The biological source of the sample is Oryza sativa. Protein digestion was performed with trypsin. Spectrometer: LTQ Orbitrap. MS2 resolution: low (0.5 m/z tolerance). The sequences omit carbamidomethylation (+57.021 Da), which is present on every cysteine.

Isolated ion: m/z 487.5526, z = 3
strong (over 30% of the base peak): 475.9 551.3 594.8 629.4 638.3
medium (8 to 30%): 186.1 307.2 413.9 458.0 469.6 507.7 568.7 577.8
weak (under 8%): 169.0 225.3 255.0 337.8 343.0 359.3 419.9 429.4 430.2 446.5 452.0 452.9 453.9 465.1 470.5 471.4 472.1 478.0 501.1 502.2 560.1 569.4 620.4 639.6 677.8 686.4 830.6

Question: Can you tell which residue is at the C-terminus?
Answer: The residue is lysine (K).

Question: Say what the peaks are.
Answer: [(638.3, "y12 2+"), (629.4, "y12-H2O 2+"), (551.3, "y10 2+"), (594.8, "y11 2+"), (307.2, "y2"), (568.7, "b12-H2O 2+"), (458.0, "y13-H2O 3+"), (186.1, "b2"), (577.8, "b12 2+"), (507.7, "y9 2+"), (255.0, "b3-H2O"), (169.0, "b2-NH3")]

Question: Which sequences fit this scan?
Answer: ANSSSGVAIHDDCK, high, 99%

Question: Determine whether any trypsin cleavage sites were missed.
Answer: Zero.

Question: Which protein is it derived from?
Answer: Actin-depolymerizing factor 4 (ADF4, Q84TB3), residues 2 to 15; number of other genes with the same peptide: 1.

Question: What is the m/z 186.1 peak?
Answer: m/z 186.1 represents b2, namely the first 2 residues (AN), charge 1+.